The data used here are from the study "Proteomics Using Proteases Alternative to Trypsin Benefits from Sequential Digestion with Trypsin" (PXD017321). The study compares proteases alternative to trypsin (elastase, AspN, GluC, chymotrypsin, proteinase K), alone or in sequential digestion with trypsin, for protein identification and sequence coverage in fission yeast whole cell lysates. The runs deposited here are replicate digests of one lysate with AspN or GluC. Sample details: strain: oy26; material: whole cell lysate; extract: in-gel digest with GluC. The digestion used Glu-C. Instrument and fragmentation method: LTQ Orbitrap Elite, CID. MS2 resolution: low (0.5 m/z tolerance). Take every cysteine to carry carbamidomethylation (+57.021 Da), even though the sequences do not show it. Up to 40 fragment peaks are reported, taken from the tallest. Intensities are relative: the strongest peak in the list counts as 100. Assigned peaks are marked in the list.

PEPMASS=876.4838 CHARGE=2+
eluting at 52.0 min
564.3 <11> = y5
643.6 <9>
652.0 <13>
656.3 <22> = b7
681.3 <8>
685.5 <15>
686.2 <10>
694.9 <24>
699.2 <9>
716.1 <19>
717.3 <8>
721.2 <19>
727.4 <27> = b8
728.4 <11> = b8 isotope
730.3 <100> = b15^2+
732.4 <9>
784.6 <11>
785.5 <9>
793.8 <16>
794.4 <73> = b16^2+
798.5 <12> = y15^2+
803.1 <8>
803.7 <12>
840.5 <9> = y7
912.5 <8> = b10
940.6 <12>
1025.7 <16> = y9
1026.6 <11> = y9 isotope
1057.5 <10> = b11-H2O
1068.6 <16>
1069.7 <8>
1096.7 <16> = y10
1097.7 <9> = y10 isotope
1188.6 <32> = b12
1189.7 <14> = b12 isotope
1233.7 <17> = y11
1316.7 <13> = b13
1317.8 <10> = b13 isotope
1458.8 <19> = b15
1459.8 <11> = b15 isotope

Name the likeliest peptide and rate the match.
GVYAGAHAGKYIKAAKF (99%)

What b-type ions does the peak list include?
b7, b8, b10, b12, b13, b15 and b16.

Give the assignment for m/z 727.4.
The m/z 727.4 peak is b8, meaning the first 8 residues (GVYAGAHA), charge 1+.

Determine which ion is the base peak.
m/z: 730.3 | Ion: b15^2+ | Description: the first 15 residues (GVYAGAHAGKYIKAA), charge 2+

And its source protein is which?
Enolase 1-1 (eno101, P40370), residues 423 to 439.